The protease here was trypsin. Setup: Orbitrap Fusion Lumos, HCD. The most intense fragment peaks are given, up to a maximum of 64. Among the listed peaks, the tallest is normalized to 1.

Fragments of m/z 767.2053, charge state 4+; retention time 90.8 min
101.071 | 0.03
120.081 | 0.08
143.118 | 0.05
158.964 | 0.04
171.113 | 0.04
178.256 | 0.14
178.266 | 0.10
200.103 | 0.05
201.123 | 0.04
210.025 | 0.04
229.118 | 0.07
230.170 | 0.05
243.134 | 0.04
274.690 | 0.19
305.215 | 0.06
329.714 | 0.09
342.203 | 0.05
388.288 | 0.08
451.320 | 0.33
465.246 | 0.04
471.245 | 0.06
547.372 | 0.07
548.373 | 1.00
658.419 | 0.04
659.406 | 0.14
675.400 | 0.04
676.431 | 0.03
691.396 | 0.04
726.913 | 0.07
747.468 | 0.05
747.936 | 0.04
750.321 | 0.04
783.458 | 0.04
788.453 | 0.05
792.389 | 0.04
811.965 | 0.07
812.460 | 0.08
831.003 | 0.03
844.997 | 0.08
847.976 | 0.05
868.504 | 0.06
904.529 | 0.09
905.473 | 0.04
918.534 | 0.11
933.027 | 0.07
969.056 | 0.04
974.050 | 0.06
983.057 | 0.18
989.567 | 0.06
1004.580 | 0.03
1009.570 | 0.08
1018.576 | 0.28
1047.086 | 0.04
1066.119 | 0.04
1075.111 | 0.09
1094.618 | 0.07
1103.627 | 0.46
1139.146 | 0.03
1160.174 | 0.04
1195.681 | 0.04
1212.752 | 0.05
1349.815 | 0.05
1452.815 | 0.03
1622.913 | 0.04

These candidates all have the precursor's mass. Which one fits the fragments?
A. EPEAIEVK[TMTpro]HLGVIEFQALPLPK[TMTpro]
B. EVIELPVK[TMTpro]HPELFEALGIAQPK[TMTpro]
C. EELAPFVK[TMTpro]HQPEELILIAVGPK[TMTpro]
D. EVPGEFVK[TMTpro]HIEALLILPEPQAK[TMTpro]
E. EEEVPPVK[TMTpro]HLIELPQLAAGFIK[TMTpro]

Selected: B, EVIELPVK[TMTpro]HPELFEALGIAQPK[TMTpro]. Matched fragment ions of the b and y series: 3 for A, 19 for B, 3 for C, 4 for D and 2 for E.

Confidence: confident
Labelled peaks: 451.320 is y1 +K[TMTpro] | 548.373 is y2 +P | 274.690 is y2 2+ | 676.431 is y3 +Q | 747.468 is y4 +A | 229.118 is b2 +EV | 342.203 is b3 +I | 471.245 is b4 +E | 1212.752 is b8 | 1349.815 is b9 +H | 788.453 is b11 2+ +PE | 844.997 is b12 2+ +L | 918.534 is b13 2+ +F | 983.057 is b14 2+ +E | 1018.576 is b15 2+ +A | 1075.111 is b16 2+ +L | 1103.627 is b17 2+ +G | 1160.174 is b18 2+ +I | 1195.681 is b19 2+ +A | 658.419 is y3-H2O | 659.406 is y3-NH3 | 974.050 is b14-H2O 2+ | 1009.570 is b15-H2O 2+ | 1066.119 is b16-H2O 2+ | 1094.618 is b17-H2O 2+ | 201.123 is a2 | 143.118 is int. LG-CO | 171.113 is int. LG | 200.103 is int. AQ | 243.134 is int. IE | 101.071 is imm Q | 120.081 is imm F | 305.215 is whole tag